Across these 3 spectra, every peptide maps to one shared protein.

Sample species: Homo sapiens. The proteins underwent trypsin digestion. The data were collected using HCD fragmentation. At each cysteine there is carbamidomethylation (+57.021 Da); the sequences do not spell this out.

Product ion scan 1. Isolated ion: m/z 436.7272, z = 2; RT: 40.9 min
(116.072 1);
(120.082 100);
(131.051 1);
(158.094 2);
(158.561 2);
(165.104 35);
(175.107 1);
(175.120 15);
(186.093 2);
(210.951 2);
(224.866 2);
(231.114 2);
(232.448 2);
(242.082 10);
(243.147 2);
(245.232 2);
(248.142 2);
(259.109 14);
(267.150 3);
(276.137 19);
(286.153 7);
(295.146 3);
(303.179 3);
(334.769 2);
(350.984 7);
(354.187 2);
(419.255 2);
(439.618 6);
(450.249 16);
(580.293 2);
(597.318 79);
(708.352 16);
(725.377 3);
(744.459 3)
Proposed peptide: FQFFQR
Assignment confidence: 99%
What each peak is:
imm(F): 120.082
y1-NH3: 158.094
y1: 175.120
a2: 248.142
b2-NH3: 259.109
FF-CO internal: 267.150
b2: 276.137
y2-NH3: 286.153
FF internal: 295.146
y2: 303.179
y3: 450.249
y4-NH3: 580.293
y4: 597.318
y5-NH3: 708.352
y5: 725.377

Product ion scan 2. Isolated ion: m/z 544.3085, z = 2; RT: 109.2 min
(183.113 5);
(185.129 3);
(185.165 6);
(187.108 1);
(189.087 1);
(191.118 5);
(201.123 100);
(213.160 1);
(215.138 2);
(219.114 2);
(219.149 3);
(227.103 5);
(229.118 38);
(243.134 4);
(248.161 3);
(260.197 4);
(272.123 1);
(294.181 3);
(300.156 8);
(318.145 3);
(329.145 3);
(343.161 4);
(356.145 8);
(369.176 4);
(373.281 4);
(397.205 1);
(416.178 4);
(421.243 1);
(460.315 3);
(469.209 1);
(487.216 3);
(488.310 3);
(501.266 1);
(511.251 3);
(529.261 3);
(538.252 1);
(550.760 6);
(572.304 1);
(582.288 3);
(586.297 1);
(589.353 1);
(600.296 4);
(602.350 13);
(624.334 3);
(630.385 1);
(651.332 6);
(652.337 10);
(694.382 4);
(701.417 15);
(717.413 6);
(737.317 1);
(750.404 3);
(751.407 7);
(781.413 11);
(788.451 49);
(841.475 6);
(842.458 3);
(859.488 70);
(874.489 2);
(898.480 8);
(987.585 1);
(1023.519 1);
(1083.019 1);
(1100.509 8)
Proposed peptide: DLASVNN[Deamidated]LLK
Assignment confidence: 98%
What each peak is:
LA internal: 185.129
SV internal: 187.108
a2: 201.123
b2: 229.118
y2: 260.197
b3: 300.156
VNN[Deamidated] internal: 329.145
NN[Deamidated]L internal: 343.161
b4-H2O: 369.176
y3: 373.281
SVNN[Deamidated] internal: 416.178
y8-H2O++: 421.243
y4: 488.310
a6: 572.304
b6-H2O: 582.288
b6: 600.296
y5: 602.350
y6: 701.417
y7: 788.451
y8-H2O: 841.475
y8-NH3: 842.458
y8: 859.488

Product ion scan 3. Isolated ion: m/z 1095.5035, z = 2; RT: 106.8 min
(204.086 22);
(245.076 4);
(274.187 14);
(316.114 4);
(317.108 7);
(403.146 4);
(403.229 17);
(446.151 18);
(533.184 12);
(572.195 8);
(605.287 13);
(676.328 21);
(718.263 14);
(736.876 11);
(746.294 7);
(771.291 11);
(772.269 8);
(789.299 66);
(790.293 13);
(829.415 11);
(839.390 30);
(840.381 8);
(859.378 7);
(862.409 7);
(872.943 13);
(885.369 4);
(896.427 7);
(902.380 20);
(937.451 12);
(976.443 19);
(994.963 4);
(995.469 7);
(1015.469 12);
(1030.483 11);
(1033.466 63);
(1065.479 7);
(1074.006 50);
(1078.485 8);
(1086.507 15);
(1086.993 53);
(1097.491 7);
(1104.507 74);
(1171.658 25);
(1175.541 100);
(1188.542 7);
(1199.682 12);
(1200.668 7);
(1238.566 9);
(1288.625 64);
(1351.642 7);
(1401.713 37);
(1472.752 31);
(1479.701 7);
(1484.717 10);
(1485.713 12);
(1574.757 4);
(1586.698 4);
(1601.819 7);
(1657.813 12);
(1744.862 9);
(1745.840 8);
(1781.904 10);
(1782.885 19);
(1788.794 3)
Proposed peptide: [Carbamyl]-SADESGQALLAAGHYASDEVR
Assignment confidence: 99%
What each peak is:
DE internal: 245.076
y2: 274.187
ADE internal: 316.114
b3: 317.108
ADES internal: 403.146
y3: 403.229
b4: 446.151
b5: 533.184
b6-H2O: 572.195
y5: 605.287
y6: 676.328
b7: 718.263
y14++: 736.876
b8-H2O: 771.291
b8-NH3: 772.269
b8: 789.299
y16++: 829.415
y7: 839.390
y17++: 872.943
b9-NH3: 885.369
b9: 902.380
y18++: 937.451
y8: 976.443
y19++: 994.963
y19++ isotope: 995.469
b10: 1015.469
y20++: 1030.483
y9: 1033.466
b11: 1086.507
precursor-NH3++: 1086.993
y10: 1104.507
y11: 1175.541
y12: 1288.625
y13: 1401.713
y14: 1472.752
y16: 1657.813
y17: 1744.862

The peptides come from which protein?
Spectrin alpha chain, non-erythrocytic 1 (SPTAN1, Q13813).